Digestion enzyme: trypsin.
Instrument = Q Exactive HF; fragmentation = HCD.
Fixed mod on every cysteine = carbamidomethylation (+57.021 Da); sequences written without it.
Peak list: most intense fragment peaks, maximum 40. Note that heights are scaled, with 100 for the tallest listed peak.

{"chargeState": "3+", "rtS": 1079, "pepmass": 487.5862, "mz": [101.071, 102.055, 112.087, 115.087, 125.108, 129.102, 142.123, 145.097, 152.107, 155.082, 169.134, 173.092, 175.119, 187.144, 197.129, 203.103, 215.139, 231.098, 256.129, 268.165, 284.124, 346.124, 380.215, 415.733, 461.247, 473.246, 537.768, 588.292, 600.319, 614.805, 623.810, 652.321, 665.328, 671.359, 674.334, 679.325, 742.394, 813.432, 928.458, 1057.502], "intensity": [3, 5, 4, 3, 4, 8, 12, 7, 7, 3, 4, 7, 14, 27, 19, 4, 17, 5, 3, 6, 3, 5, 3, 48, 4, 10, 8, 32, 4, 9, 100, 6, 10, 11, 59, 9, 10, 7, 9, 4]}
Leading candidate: LTATEDAAARSQAR 99%
Formula: C58H101N21O23
Intensity explained: 88%
Bonds covered: 9 of 13
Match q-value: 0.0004
Observed mass: 1459.737 Da
Order taken from the database: A8-R10, S11-A13
Ion assignments:
  101.07 Imm-Q
  102.06 Imm-E
  112.09 Imm-R-NH3
  145.10 internal-TA-CO
  155.08 internal-TA-H2O
  173.09 internal-TA
  175.12 y1
  187.14 a2
  197.13 b2-H2O
  203.10 internal-TE-CO
  215.14 b2
  231.10 internal-TE
  268.17 b3-H2O
  346.12 internal-TED
  380.22 y7²⁺
  415.73 y8²⁺
  461.25 y4
  473.25 y9²⁺
  537.77 y10²⁺
  588.29 y11²⁺
  600.32 y5-NH3
  614.81 y12-H2O²⁺
  623.81 y12²⁺
  665.33 y13-H2O²⁺
  671.36 y6-NH3
  674.33 y13²⁺
  742.39 y7-NH3
  813.43 y8-NH3
  928.46 y9-NH3
  1057.50 y10-NH3